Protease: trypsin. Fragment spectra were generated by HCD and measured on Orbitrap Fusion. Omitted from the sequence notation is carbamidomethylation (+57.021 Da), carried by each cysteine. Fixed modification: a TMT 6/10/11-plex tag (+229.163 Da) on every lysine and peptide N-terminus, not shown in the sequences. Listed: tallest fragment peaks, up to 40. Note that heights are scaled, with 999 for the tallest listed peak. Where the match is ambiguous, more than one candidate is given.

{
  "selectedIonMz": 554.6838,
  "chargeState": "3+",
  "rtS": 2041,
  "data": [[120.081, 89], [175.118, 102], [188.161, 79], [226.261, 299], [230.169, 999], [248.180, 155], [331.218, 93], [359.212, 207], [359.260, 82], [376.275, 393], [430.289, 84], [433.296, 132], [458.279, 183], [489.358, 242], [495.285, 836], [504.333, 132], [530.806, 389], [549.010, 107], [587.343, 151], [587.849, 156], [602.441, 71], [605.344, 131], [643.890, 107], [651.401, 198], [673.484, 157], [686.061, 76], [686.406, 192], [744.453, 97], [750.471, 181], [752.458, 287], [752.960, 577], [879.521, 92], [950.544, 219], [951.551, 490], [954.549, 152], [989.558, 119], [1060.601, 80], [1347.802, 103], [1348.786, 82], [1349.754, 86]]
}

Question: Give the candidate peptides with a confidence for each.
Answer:
1. KGTEDALLK (prob. 98%)

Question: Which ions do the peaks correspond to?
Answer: 230.169: tag ion | 359.212: y(8)^3+ | 376.275: y(1) | 489.358: y(2) | 495.285: b(5)^2+ | 530.806: b(6)^2+ | 549.010: prec-NH3^3+ | 587.343: b(7)^2+ | 587.849: b(7)^2+ iso1 | 602.441: y(3) | 643.890: b(8)^2+ | 673.484: y(4) | 989.558: b(5) | 1060.601: b(6)